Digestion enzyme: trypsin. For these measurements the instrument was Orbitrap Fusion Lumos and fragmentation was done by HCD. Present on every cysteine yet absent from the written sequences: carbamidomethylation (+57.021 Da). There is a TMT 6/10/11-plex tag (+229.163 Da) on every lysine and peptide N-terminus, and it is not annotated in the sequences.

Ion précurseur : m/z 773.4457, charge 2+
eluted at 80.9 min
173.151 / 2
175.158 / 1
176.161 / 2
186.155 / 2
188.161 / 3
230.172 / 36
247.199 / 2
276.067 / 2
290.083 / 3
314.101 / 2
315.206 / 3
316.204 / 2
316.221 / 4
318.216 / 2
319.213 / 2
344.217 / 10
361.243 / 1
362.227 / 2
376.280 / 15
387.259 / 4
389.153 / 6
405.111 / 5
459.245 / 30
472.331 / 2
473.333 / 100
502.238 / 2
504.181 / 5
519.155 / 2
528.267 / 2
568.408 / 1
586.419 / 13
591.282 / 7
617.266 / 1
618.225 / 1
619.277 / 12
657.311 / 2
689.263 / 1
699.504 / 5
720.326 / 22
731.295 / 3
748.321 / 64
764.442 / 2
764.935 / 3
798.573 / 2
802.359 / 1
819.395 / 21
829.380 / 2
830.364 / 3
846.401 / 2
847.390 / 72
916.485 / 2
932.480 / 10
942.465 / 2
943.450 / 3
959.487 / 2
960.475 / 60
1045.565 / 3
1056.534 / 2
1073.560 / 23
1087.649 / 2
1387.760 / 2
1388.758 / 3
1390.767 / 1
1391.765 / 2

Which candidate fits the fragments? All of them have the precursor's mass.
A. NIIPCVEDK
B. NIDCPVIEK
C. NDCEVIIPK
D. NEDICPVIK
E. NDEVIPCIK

C - NDCEVIIPK. Matched ions (b and y): 2 for A, 2 for B, 13 for C, 2 for D and 4 for E.

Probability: 0.99
Fragment ions:
mz,ion
230.172,cleaved tag
276.067,internal-DC
290.083,internal-CE
316.221,a1
344.217,b1
376.280,y1
389.153,internal-CEV
405.111,internal-DCE
459.245,b2
473.333,y2
502.238,internal-CEVI
504.181,internal-DCEV
568.408,y3-H2O
586.419,y3
591.282,a3
619.277,b3
699.504,y4
720.326,a4
731.295,b4-NH3
748.321,b4
764.442,precursor-H2O++
764.935,precursor-NH3++
798.573,y5
819.395,a5
829.380,b5-H2O
830.364,b5-NH3
847.390,b5
932.480,a6
942.465,b6-H2O
943.450,b6-NH3
960.475,b6
1045.565,a7
1056.534,b7-NH3
1073.560,b7
1087.649,y7